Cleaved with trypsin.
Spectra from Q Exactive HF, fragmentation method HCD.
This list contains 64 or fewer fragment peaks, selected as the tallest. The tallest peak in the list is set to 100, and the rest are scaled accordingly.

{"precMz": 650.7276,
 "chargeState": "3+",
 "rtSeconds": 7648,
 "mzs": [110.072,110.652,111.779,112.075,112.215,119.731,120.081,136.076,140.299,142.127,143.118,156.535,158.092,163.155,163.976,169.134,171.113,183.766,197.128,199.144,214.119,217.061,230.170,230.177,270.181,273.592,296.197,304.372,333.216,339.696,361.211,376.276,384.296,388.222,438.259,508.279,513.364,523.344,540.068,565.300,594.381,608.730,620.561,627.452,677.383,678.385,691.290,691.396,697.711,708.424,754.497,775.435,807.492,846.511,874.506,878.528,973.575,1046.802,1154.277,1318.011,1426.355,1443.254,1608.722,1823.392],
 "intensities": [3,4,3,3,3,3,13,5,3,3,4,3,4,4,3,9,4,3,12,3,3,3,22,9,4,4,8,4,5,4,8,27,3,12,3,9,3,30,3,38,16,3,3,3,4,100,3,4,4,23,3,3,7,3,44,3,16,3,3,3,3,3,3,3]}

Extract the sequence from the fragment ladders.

The 3+ precursor at m/z 650.7276 corresponds to a neutral mass of 1949.161 Da.

The y ladder begins at 19.018 (water plus a proton) and is read from the C-terminus:
y1 376.276: +357.258 = K(+229.16)
y2 523.344: +147.068 = F
y3 594.381: +71.037 = A
y4 708.424: +114.043 = N
y5 807.492: +99.068 = V
y6 878.528: +71.036 = A
Beyond the last y ion, up to the whole peptide (MH+): 1071.64 = a gap, left open

b ladder, starting at 1.007 for a proton, read from the N-terminus:
b1 361.211: +360.204 = M with the terminal +229.16
b2 508.279: +147.068 = F
b3 565.300: +57.021 = G
b4 678.385: +113.085 = L/I
b5 775.435: +97.050 = P
b6 874.506: +99.071 = V
b7 973.575: +99.069 = V

From b 973.575, y 878.528 and the neutral mass: 99.07 = V

The matching sequence is (+229.16)-MFGIPVVVAVNAFK(+229.16), which has a calculated mass of 1949.158 Da. Note that the steps do not separate L from I.

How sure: 99%
Identified fragments:
120.08  imm(F)
143.12  internal GI-CO
169.13  internal PV-CO
171.11  internal GI
197.13  internal PV
199.14  internal VV
214.12  internal VN
230.17  intact tag
270.18  internal VVA
296.20  internal PVV
333.22  a1
361.21  b1
376.28  y1
508.28  b2
523.34  y2
565.30  b3
594.38  y3
678.39  b4
691.40  y4-NH3
708.42  y4
775.44  b5
807.49  y5
846.51  a6
874.51  b6
878.53  y6
973.58  b7